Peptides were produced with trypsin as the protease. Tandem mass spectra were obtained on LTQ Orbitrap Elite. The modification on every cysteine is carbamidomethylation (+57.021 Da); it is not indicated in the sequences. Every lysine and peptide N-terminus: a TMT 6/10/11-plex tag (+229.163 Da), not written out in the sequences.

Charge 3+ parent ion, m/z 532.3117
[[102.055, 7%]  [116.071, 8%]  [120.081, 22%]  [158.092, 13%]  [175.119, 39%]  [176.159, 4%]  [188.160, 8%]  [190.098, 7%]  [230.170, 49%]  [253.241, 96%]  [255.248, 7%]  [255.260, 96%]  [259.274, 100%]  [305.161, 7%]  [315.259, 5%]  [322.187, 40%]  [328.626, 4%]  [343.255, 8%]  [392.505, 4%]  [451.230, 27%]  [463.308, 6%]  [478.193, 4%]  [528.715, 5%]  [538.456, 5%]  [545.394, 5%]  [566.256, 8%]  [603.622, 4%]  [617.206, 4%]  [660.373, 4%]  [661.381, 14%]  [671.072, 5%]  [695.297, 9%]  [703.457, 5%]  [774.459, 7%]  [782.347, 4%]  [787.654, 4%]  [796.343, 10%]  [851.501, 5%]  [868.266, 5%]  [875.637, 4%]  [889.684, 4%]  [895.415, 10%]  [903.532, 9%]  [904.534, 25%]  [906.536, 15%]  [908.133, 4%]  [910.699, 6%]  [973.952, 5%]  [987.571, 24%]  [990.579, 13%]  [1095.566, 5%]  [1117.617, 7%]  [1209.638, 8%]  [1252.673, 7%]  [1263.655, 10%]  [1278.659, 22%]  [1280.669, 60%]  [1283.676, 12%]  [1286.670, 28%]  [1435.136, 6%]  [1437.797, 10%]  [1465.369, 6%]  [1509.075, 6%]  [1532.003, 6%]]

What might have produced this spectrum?
LKVTEDEFR
Conf.: 99%

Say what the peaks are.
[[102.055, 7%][E immonium]  [116.071, 8%][?]  [120.081, 22%][F immonium]  [158.092, 13%][y1-NH3]  [175.119, 39%][y1]  [176.159, 4%][?]  [188.160, 8%][?]  [190.098, 7%][?]  [230.170, 49%][whole tag]  [253.241, 96%][?]  [255.248, 7%][?]  [255.260, 96%][?]  [259.274, 100%][?]  [305.161, 7%][y2-NH3]  [315.259, 5%][a1]  [322.187, 40%][y2]  [328.626, 4%][?]  [343.255, 8%][b1]  [392.505, 4%][?]  [451.230, 27%][y3]  [463.308, 6%][?]  [478.193, 4%][?]  [528.715, 5%][?]  [538.456, 5%][?]  [545.394, 5%][?]  [566.256, 8%][y4]  [603.622, 4%][?]  [617.206, 4%][?]  [660.373, 4%][?]  [661.381, 14%][?]  [671.072, 5%][?]  [695.297, 9%][y5]  [703.457, 5%][?]  [774.459, 7%][?]  [782.347, 4%][?]  [787.654, 4%][?]  [796.343, 10%][y6]  [851.501, 5%][?]  [868.266, 5%][?]  [875.637, 4%][?]  [889.684, 4%][?]  [895.415, 10%][y7]  [903.532, 9%][?]  [904.534, 25%][?]  [906.536, 15%][?]  [908.133, 4%][?]  [910.699, 6%][?]  [973.952, 5%][?]  [987.571, 24%][?]  [990.579, 13%][?]  [1095.566, 5%][?]  [1117.617, 7%][?]  [1209.638, 8%][?]  [1252.673, 7%][y8]  [1263.655, 10%][?]  [1278.659, 22%][?]  [1280.669, 60%][?]  [1283.676, 12%][?]  [1286.670, 28%][?]  [1435.136, 6%][?]  [1437.797, 10%][?]  [1465.369, 6%][?]  [1509.075, 6%][?]  [1532.003, 6%][?]]